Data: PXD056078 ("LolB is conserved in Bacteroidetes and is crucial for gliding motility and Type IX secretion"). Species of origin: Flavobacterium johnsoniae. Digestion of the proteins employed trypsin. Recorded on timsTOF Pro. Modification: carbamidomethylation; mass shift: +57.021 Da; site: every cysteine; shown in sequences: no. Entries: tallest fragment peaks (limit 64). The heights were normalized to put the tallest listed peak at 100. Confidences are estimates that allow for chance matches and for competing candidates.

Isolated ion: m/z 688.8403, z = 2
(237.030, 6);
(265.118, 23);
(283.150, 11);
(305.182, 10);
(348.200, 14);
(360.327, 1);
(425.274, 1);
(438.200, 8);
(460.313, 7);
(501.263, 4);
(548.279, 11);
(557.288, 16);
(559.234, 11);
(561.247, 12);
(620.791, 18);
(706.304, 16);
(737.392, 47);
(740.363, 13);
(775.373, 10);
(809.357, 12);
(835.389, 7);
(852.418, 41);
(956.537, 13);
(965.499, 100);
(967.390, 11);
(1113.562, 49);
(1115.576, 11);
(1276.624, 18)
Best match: TYFLDNTDLFK, very likely, 90%
Modifications: none | Monoisotopic mass: 1375.6660 Da | Mass error: +0.0 ppm | Share of listed intensity explained: 45% | Backbone bonds with an ion: 4 of 10 | Species: Flavobacterium johnsoniae | Observed mass: 1375.666 Da | Order taken from the database: T1-Y2, N6-K11
Marked peaks: b2 265.118, y9-17^2 548.279, y6 737.392, y7-17 835.389, y7 852.418, y8 965.499